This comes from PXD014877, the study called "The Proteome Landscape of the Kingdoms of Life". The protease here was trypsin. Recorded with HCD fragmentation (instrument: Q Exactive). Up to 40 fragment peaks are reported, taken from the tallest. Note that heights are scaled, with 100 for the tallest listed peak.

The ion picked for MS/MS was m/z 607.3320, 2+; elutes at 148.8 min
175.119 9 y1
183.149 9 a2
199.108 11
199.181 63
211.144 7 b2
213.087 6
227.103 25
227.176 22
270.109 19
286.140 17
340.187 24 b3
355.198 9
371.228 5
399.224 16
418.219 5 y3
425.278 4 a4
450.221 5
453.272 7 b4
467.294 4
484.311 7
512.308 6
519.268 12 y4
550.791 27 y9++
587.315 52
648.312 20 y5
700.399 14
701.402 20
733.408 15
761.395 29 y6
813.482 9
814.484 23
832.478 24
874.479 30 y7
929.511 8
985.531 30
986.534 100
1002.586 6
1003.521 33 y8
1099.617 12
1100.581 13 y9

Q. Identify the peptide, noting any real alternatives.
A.
* LPELLETGWR (99%)
Probably co-isolated: LLGDLLPESVR (2+, m/z 606.35): b2 at 227.176 | b4 at 399.224 | b5 at 512.308 | y5 at 587.315 | y6 at 700.399 | y7 at 813.482 | y9 at 985.531